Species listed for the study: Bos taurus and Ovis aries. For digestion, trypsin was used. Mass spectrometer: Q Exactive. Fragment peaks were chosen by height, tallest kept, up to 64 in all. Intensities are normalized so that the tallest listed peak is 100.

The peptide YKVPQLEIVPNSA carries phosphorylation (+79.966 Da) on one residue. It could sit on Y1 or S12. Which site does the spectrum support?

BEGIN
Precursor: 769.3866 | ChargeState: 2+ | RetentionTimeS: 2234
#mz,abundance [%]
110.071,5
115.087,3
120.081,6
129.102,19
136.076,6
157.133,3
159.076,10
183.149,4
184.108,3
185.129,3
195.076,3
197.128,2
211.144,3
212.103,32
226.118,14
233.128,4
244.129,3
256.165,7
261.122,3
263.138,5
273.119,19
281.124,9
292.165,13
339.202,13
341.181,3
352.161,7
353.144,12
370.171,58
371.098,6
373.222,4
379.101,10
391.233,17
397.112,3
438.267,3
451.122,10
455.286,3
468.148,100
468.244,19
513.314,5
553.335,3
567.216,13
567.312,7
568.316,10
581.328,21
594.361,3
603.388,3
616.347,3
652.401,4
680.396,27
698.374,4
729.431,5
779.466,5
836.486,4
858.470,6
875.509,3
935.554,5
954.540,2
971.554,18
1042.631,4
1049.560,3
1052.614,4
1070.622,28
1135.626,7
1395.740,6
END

The site is S12, and the peptide is written YKVPQLEIVPNS(+79.97)A. ion(s): y4 at 468.148, b8 at 971.554 and b9 at 1070.622 | fits: S12 | does not fit: Y1.

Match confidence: 99%
Identified fragments: 136.076 = imm. Y | 159.076 = y2-H3PO4 | 184.108 = internal PN-CO | 197.128 = internal VP | 212.103 = internal PN | 226.118 = internal PQ | 273.119 = y3-H3PO4 | 292.165 = b2 | 339.202 = internal PQL | 370.171 = y4-H3PO4 | 371.098 = y3 | 373.222 = b3-H2O | 379.101 = internal PNS(+79.97) | 391.233 = b3 | 438.267 = internal VPQL | 451.122 = y4-NH3 | 455.286 = internal LEIV | 468.148 = y4 | 468.244 = internal PQLE | 567.216 = y5 | 581.328 = internal PQLEI | 616.347 = b5 | 680.396 = internal PQLEIV | 729.431 = b6 | 858.470 = b7 | 971.554 = b8 | 1042.631 = a9 | 1049.560 = y10-H3PO4 | 1052.614 = b9-H2O | 1070.622 = b9